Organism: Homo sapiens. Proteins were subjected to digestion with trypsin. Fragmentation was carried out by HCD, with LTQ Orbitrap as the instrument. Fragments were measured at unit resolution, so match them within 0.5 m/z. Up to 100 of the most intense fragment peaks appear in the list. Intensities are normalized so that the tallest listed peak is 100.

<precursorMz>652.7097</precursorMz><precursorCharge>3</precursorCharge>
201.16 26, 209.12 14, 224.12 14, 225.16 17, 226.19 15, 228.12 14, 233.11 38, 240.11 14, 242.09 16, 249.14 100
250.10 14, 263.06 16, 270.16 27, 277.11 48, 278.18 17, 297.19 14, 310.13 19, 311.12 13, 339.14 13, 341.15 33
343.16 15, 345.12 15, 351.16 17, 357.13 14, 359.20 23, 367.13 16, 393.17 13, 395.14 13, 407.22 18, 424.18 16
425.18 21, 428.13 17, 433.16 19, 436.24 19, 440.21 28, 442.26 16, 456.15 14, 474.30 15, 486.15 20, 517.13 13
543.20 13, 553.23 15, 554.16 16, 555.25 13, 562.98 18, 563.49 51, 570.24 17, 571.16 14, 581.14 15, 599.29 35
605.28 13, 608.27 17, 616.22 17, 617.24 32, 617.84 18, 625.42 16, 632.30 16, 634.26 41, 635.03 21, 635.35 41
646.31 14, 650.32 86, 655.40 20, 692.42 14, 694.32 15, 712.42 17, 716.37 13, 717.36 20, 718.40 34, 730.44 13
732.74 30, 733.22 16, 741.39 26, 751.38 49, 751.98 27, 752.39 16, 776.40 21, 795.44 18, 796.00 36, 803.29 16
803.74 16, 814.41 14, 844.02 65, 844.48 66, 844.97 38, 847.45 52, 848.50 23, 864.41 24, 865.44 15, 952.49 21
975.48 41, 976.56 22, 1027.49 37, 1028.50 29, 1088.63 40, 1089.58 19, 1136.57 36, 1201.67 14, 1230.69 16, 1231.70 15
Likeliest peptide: IGVPSATEIIKASSKDAIR (almost certain, 99%)
Chemical formula: C85H150N24O28; Calculated mass: 1955.1051 Da; Mass error: +1.1 ppm; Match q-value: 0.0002; Protein match: Nucleolar RNA helicase 2 (DDX21, Q9NR30); Measured neutral mass: 1955.107 Da; Stretches of unproven order: I1-V3, T7-E8, S14-K15, A17-R19
Matched peaks: {"242.09": "a3", "270.16": "b3 or y2-H2O", "341.15": "y3-H2O", "359.20": "y3", "367.13": "b4", "436.24": "b5-H2O", "474.30": "y4", "634.26": "b13(2+)", "716.37": "y13(2+)", "751.98": "y14(2+)", "776.40": "y7", "795.44": "y15(2+)", "844.02": "y16(2+)", "847.45": "y8", "848.50": "y8 isotope", "975.48": "y9", "976.56": "y9 isotope", "1088.63": "y10", "1089.58": "y10 isotope", "1201.67": "y11"}